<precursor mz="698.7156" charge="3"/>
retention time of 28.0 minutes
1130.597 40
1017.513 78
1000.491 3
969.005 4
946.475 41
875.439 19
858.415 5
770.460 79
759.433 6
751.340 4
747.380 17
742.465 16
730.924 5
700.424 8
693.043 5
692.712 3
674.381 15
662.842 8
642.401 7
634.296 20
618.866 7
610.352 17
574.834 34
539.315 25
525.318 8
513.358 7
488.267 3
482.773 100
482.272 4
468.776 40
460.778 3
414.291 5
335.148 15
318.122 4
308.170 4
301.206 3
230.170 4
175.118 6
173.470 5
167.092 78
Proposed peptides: {"[+229.1629]-ALVEGAH[+57.0215]LAAQLGLEC[+57.0215]R": "probable"}
Mods: a TMT 6/10/11-plex tag on the N-terminus, carbamidomethylation on H7 and carbamidomethylation on C16 | Calculated mass: 2093.1254 Da | Backbone bonds with an ion: 14 of 16 | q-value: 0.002 | Protein: Glucoamylase (CTHT_0002240, G0RZA2) | Position in protein: 262-278 | Taxon: Chaetomium thermophilum | Neutral mass: 2093.125 Da
Explained peaks: 175.118 (y1) | 230.170 (cleaved tag) | 301.206 (b1) | 308.170 (internal H[+57.0215]L) | 318.122 (y2-NH3) | 335.148 (y2) | 414.291 (b2) | 482.773 (b7++) | 513.358 (b3) | 539.315 (b8++) | 574.834 (b9++) | 610.352 (b10++) | 634.296 (y5) | 642.401 (b4) | 662.842 (y11++) | 674.381 (b11++) | 692.712 (precursor-H2O+++) | 693.043 (precursor-NH3+++) | 730.924 (b12++) | 742.465 (a6) | 747.380 (y6) | 759.433 (b13++) | 770.460 (b6) | 858.415 (y7-NH3) | 875.439 (y7) | 946.475 (y8) | 1000.491 (y9-NH3) | 1017.513 (y9) | 1130.597 (y10)

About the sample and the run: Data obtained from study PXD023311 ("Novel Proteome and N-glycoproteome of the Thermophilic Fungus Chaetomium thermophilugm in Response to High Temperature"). Sample from Thermochaetoides thermophila. Recorded for this sample: strain: CGMCC 3.17990; material: mycelium; medium: CCM medium; time: 3 days growth; temperature: 30, 50 and 55 °C mixed in one TMT set; fraction: 11. Digestion: trypsin. Mass spectrometer: Q Exactive Plus. Fragmentation method: HCD.